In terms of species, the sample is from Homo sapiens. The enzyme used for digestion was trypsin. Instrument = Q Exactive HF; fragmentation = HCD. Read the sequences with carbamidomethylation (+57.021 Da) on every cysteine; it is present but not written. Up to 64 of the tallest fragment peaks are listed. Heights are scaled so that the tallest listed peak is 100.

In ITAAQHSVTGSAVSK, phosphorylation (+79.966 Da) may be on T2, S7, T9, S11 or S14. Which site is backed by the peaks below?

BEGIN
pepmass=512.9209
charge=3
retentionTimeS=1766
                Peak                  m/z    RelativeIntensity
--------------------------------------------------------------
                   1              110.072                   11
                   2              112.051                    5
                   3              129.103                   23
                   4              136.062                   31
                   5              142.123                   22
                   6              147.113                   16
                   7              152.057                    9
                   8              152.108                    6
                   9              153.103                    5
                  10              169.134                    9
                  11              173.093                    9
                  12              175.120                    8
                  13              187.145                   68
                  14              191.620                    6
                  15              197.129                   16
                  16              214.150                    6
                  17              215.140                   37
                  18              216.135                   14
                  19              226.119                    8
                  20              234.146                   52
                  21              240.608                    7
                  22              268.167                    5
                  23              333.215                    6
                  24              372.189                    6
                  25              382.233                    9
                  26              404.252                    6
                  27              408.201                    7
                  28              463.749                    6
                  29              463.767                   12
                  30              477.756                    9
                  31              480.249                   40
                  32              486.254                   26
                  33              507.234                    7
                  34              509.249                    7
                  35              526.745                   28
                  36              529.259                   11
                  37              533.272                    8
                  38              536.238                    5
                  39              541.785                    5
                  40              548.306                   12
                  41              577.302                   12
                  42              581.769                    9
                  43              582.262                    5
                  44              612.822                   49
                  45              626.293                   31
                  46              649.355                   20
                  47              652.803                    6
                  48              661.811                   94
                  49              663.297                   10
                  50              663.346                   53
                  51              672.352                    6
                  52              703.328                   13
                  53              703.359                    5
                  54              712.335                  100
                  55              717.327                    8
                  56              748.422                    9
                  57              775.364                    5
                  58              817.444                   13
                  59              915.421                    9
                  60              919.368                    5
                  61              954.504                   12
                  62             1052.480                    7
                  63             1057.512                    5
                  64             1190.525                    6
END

S7 carries the modification: ITAAQHS(+79.97)VTGSAVSK. Looking at y7+ at 649.355 and y8+ at 748.422, the match is with S7, not with T9. The assignment to S7 agrees with y6+ at 548.306, y7+ at 649.355 and y8+ at 748.422, while the assignment to S11 does not. There is a fit between b2+ at 215.140, y12++ at 626.293 and y13++ at 661.811 and S7, and none between b2+ at 215.140, y12++ at 626.293 and y13++ at 661.811 and T2.

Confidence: 0.99
Annotation: 147.113 y1+, 234.146 y2+, 333.215 y3+, 404.252 y4+, 548.306 y6+, 649.355 y7+, 748.422 y8+, 915.421 y9+, 1052.480 y10+, 526.745 y10++, 626.293 y12++, 661.811 y13++, 712.335 y14++, 215.140 b2+, 129.103 y1-H2O+, 216.135 y2-H2O+, 817.444 y9-H3PO4+, 954.504 y10-H3PO4+, 477.756 y10-H3PO4++, 541.785 y11-H3PO4++, 581.769 y11-H2O++, 582.262 y11-NH3++, 577.302 y12-H3PO4++, 612.822 y13-H3PO4++, 652.803 y13-H2O++, 663.346 y14-H3PO4++, 703.328 y14-H2O++, 197.129 b2-H2O+, 268.167 b3-H2O+, 187.145 a2+, 173.093 TA internal, 372.189 TAAQ internal, 408.201 AAQH internal, 110.072 imm H